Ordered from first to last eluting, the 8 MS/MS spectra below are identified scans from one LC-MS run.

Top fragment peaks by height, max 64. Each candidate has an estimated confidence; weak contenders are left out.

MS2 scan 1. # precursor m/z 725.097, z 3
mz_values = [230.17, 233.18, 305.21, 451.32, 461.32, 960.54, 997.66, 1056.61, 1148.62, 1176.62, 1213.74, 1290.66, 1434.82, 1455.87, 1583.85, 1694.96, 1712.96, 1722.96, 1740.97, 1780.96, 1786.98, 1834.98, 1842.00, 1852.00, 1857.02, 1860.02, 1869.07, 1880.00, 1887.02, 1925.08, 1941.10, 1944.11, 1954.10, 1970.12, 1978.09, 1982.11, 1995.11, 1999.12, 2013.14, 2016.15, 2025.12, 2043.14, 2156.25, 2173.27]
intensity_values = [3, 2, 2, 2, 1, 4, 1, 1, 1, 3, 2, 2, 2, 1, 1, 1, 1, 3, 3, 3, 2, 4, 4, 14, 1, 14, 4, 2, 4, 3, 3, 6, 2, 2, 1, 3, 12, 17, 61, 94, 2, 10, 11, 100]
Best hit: (+304.21)-RQELESENK(+304.21)K(+304.21), probability 0.90
Modifications: a TMTpro tag on the N-terminus, a TMTpro tag on K9 and a TMTpro tag on K10 | Precursor neutral mass: 2172.269 Da
Peak labels:
m/z 305.21: tag ion
m/z 451.32: y1
m/z 461.32: b1
m/z 960.54: b5
m/z 997.66: y3
m/z 1148.62: a7
m/z 1176.62: b7
m/z 1213.74: y5
m/z 1290.66: b8
m/z 1455.87: y7
m/z 1694.96: y9-H2O
m/z 1712.96: y9
m/z 1722.96: b9
m/z 2173.27: precursor

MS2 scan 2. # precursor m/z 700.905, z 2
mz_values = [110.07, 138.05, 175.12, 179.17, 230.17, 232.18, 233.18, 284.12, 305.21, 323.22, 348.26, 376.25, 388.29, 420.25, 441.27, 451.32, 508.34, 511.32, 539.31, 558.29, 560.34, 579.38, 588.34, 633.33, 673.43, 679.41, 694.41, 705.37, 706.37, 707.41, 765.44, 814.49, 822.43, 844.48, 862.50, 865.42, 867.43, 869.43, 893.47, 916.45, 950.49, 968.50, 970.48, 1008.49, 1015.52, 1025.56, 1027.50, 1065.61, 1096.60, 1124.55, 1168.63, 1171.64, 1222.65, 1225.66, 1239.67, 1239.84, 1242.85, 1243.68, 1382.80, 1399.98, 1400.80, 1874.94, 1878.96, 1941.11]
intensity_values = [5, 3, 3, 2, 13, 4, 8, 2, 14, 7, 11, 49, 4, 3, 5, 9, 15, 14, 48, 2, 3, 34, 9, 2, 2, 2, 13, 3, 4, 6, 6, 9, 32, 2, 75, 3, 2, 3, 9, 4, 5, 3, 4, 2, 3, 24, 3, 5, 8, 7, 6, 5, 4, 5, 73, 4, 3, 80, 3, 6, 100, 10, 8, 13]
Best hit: (+304.21)-AYPADAGK(+304.21), probability 0.99
Modifications: a TMTpro tag on the N-terminus and a TMTpro tag on K8 | Precursor neutral mass: 1399.795 Da
Peak labels:
m/z 284.12: internal PAD
m/z 305.21: tag ion
m/z 348.26: a1
m/z 376.25: b1
m/z 451.32: y1
m/z 508.34: y2
m/z 511.32: a2
m/z 539.31: b2
m/z 579.38: y3
m/z 679.41: a4
m/z 694.41: y4
m/z 707.41: b4
m/z 765.44: y5
m/z 822.43: b5
m/z 844.48: y6-H2O
m/z 862.50: y6
m/z 893.47: b6
m/z 950.49: b7
m/z 1025.56: y7
m/z 1400.80: precursor

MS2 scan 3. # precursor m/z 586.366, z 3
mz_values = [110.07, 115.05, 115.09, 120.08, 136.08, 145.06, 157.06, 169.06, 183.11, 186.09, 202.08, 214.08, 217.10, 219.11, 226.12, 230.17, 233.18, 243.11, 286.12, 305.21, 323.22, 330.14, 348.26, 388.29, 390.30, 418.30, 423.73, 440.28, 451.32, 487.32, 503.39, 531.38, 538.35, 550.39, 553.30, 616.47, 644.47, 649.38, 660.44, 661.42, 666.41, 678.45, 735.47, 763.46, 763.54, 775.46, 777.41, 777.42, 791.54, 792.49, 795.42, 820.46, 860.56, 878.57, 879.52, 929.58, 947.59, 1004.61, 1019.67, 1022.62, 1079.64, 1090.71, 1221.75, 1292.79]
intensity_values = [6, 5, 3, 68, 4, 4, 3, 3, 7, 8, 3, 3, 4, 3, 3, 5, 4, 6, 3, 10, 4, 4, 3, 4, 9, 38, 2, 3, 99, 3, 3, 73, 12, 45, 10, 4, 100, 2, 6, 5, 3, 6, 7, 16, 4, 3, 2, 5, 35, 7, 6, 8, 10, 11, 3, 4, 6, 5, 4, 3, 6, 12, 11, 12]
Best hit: (+304.21)-IIIFSSGGQVK(+304.21), probability 0.99
Modifications: a TMTpro tag on the N-terminus and a TMTpro tag on K11 | Precursor neutral mass: 1756.076 Da
Peak labels:
m/z 115.05: internal GG
m/z 120.08: Imm-F
m/z 145.06: internal SG
m/z 186.09: internal GQ
m/z 202.08: internal SGG
m/z 243.11: internal GGQ
m/z 305.21: tag ion
m/z 330.14: internal SGGQ
m/z 390.30: a1
m/z 418.30: b1
m/z 451.32: y1
m/z 503.39: a2
m/z 531.38: b2
m/z 550.39: y2
m/z 616.47: a3
m/z 644.47: b3
m/z 660.44: y3-H2O
m/z 661.42: y3-NH3
m/z 678.45: y3
m/z 735.47: y4
m/z 763.54: a4
m/z 775.46: y5-NH3
m/z 791.54: b4
m/z 792.49: y5
m/z 860.56: b5-H2O
m/z 878.57: b5
m/z 879.52: y6
m/z 947.59: b6-H2O
m/z 1004.61: b7-H2O
m/z 1022.62: b7
m/z 1079.64: b8

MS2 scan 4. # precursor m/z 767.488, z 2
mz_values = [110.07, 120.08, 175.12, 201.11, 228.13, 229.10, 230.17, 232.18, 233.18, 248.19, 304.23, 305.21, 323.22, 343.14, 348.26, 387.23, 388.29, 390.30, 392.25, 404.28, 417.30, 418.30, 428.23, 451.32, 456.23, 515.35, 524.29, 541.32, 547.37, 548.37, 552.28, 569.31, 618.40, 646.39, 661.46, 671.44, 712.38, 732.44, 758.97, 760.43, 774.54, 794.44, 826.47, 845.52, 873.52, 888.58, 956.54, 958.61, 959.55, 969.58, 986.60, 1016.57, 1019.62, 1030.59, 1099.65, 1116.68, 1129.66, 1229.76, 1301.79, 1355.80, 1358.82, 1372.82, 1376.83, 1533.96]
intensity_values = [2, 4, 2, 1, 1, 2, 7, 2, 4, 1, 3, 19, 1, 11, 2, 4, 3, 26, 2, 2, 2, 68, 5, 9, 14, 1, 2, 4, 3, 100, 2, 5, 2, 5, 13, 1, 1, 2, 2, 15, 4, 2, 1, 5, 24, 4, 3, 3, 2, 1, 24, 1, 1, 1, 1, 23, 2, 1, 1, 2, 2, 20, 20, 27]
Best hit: (+304.21)-LPMNLLPK(+304.21), probability 0.99
Modifications: a TMTpro tag on the N-terminus and a TMTpro tag on K8 | Source protein: Deubiquitinating protein VCPIP1 (Vcpip1, Q8CF97) | Residues: 368-375 | Precursor neutral mass: 1532.961 Da
Peak labels:
m/z 201.11: internal PM-CO
m/z 228.13: internal NL
m/z 229.10: internal PM
m/z 305.21: tag ion
m/z 343.14: internal PMN
m/z 390.30: a1
m/z 418.30: b1
m/z 451.32: y1
m/z 456.23: internal PMNL
m/z 515.35: b2
m/z 548.37: y2
m/z 569.31: internal PMNLL
m/z 618.40: a3
m/z 646.39: b3
m/z 661.46: y3
m/z 732.44: a4
m/z 758.97: precursor-NH3^2+
m/z 760.43: b4
m/z 774.54: y4
m/z 845.52: a5
m/z 873.52: b5
m/z 888.58: y5
m/z 958.61: a6
m/z 969.58: b6-NH3
m/z 986.60: b6
m/z 1019.62: y6
m/z 1099.65: y7-NH3
m/z 1116.68: y7
m/z 1533.96: precursor

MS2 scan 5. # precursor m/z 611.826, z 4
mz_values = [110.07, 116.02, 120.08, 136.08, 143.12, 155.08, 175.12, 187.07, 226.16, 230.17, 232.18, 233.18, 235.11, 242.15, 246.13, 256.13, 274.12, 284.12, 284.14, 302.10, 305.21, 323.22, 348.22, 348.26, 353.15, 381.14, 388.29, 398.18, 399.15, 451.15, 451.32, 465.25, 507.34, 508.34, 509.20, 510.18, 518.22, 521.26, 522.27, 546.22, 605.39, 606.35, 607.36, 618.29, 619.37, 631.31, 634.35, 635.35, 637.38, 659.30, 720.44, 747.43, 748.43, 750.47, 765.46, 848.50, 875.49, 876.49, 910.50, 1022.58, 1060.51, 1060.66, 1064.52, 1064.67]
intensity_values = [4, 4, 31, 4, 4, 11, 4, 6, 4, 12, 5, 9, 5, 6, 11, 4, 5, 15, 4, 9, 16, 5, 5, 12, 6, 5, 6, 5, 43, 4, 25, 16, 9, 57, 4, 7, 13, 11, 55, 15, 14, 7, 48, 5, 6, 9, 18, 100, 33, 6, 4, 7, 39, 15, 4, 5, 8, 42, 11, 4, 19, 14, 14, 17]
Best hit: (+304.21)-C(+57.02)GIIQPGEDFLC(+57.02)LEGK(+304.21), probability 0.99
Modifications: a TMTpro tag on the N-terminus, carbamidomethylation on C1, carbamidomethylation on C12 and a TMTpro tag on K16 | Source protein: Plasma membrane calcium-transporting ATPase 3 (Atp2b3, Q64568) | Residues: 719-734 | Precursor neutral mass: 2443.275 Da
Peak labels:
m/z 120.08: Imm-F
m/z 155.08: internal PG
m/z 187.07: internal GE
m/z 226.16: y1^2+
m/z 242.15: internal IQ
m/z 246.13: internal LC(+57.02)-CO
m/z 274.12: internal LC(+57.02)
m/z 284.12: internal PGE
m/z 302.10: internal GED
m/z 305.21: tag ion
m/z 399.15: internal PGED
m/z 451.32: y1
m/z 465.25: b1
m/z 508.34: y2
m/z 522.27: b2
m/z 546.22: internal PGEDF
m/z 607.36: a3
m/z 619.37: y3-H2O
m/z 635.35: b3
m/z 637.38: y3
m/z 659.30: internal PGEDFL
m/z 720.44: a4
m/z 748.43: b4
m/z 750.47: y4
m/z 848.50: a5
m/z 876.49: b5
m/z 910.50: y5

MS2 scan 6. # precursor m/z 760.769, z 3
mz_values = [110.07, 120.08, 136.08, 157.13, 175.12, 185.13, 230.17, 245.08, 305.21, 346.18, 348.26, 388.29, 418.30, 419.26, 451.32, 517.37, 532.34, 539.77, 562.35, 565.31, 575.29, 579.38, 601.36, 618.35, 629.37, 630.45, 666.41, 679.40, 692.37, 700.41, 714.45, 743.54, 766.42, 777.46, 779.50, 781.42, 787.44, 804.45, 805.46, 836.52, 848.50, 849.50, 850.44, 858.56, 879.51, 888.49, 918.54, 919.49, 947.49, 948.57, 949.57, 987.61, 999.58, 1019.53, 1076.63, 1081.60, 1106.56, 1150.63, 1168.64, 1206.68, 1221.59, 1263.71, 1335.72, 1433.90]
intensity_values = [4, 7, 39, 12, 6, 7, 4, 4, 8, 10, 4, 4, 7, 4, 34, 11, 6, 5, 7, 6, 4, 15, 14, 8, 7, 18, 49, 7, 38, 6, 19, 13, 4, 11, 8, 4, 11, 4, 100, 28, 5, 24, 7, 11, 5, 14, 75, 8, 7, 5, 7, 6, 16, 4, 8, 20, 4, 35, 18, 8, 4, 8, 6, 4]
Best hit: (+304.21)-NLC(+57.02)LLYSLYGISQK(+304.21), probability 0.99
Modifications: a TMTpro tag on the N-terminus, carbamidomethylation on C3 and a TMTpro tag on K14 | Source protein: Peroxisomal acyl-coenzyme A oxidase 1 (Acox1, P07872) | Residues: 557-570 | Precursor neutral mass: 2279.285 Da
Peak labels:
m/z 136.08: Imm-Y
m/z 305.21: tag ion
m/z 419.26: b1
m/z 451.32: y1
m/z 532.34: b2
m/z 562.35: y2-NH3
m/z 579.38: y2
m/z 666.41: y3
m/z 692.37: b3
m/z 777.46: a4
m/z 779.50: y4
m/z 787.44: b4-H2O
m/z 805.46: b4
m/z 836.52: y5
m/z 918.54: b5
m/z 999.58: y6
m/z 1081.60: b6
m/z 1150.63: b7-H2O
m/z 1168.64: b7
m/z 1263.71: b8-H2O

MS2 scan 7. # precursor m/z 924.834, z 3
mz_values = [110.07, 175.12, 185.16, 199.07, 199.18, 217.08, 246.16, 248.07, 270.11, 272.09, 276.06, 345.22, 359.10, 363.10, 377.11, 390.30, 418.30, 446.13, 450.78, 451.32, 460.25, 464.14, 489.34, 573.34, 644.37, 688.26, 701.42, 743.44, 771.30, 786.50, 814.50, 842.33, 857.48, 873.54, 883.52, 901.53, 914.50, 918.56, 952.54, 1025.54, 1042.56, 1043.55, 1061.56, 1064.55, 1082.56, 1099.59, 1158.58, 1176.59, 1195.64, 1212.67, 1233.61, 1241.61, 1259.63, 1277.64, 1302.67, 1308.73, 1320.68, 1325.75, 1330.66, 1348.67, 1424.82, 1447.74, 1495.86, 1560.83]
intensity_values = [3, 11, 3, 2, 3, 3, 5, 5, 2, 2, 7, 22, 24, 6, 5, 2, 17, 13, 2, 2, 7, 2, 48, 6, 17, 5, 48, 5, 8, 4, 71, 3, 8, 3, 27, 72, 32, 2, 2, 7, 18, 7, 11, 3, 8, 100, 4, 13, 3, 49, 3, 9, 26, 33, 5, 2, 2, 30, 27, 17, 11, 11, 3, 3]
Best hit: (+304.21)-LAPDLSC(+57.02)DTAVILGQGNVALDVAR, probability 0.99
Modifications: a TMTpro tag on the N-terminus and carbamidomethylation on C7 | Source protein: NADPH:adrenodoxin oxidoreductase, mitochondrial (Fdxr, P56522) | Residues: 173-196 | Precursor neutral mass: 2771.480 Da
Peak labels:
m/z 175.12: y1
m/z 199.07: internal DT-H2O
m/z 217.08: internal DT
m/z 246.16: y2
m/z 248.07: internal SC(+57.02)
m/z 276.06: internal C(+57.02)D
m/z 345.22: y3
m/z 359.10: internal C(+57.02)DT-H2O
m/z 363.10: internal SC(+57.02)D
m/z 377.11: internal C(+57.02)DT
m/z 390.30: a1
m/z 418.30: b1
m/z 460.25: y4
m/z 464.14: internal SC(+57.02)DT
m/z 489.34: b2
m/z 573.34: y5
m/z 644.37: y6
m/z 688.26: internal PDLSC(+57.02)D
m/z 701.42: b4
m/z 743.44: y7
m/z 786.50: a5
m/z 814.50: b5
m/z 857.48: y8
m/z 873.54: a6
m/z 883.52: b6-H2O
m/z 901.53: b6
m/z 914.50: y9
m/z 1025.54: y10-NH3
m/z 1042.56: y10
m/z 1043.55: b7-H2O
m/z 1061.56: b7
m/z 1082.56: y11-NH3
m/z 1099.59: y11
m/z 1158.58: b8-H2O
m/z 1176.59: b8
m/z 1195.64: y12-NH3
m/z 1212.67: y12
m/z 1259.63: b9-H2O
m/z 1277.64: b9
m/z 1308.73: y13-NH3
m/z 1320.68: a10
m/z 1325.75: y13
m/z 1330.66: b10-H2O
m/z 1348.67: b10
m/z 1424.82: y14
m/z 1447.74: b11
m/z 1495.86: y15
m/z 1560.83: b12

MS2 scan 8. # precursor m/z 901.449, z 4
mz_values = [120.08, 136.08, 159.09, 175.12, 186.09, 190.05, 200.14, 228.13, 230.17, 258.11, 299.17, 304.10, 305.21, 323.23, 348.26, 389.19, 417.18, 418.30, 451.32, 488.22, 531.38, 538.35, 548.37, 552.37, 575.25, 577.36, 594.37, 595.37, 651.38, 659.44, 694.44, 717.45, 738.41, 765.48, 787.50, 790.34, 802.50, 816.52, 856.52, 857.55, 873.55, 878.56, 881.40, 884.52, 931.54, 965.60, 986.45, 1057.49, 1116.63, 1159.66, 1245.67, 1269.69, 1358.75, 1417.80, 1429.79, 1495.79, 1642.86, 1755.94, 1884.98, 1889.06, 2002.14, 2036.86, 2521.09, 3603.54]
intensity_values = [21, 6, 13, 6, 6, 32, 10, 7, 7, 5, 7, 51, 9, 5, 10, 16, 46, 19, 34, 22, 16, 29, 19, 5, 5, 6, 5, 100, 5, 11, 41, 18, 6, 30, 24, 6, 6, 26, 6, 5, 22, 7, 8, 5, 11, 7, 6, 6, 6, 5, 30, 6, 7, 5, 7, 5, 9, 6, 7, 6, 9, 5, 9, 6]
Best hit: (+42.01)-M(+15.99)NLASQSGEAGAGQLLFANFNQDNTSLAVGSK(+304.21), probability 0.90
Modifications: acetylation on the N-terminus, oxidation on M1 and a TMTpro tag on K32 | Source protein: WD repeat domain phosphoinositide-interacting protein 2 (Wipi2, Q6AY57) | Residues: 1-32 | Precursor neutral mass: 3601.767 Da
Peak labels:
m/z 120.08: Imm-F
m/z 186.09: internal GQ
m/z 190.05: b1
m/z 200.14: internal NL-CO
m/z 228.13: internal NL
m/z 258.11: internal GEA
m/z 299.17: internal NLA
m/z 304.10: b2
m/z 305.21: tag ion
m/z 389.19: a3
m/z 417.18: b3
m/z 451.32: y1
m/z 488.22: b4
m/z 538.35: y2
m/z 575.25: b5
m/z 577.36: y3-H2O
m/z 595.37: y3
m/z 694.44: y4
m/z 765.48: y5
m/z 790.34: b7
m/z 878.56: y6
m/z 965.60: y7

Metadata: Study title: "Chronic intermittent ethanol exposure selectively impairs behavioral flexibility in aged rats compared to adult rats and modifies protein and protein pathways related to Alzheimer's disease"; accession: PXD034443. Sampled organism(s): Rattus norvegicus. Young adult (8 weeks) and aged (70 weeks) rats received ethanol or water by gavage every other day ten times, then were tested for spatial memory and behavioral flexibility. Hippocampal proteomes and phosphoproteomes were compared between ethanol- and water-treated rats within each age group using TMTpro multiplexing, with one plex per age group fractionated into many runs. Experimental condition: material: hippocampus; time: aged (70 weeks old at start); tmt mix: ethanol gavage and water gavage rats; fraction: 2. The digest was prepared with trypsin. Instrument of acquisition: Q Exactive HF.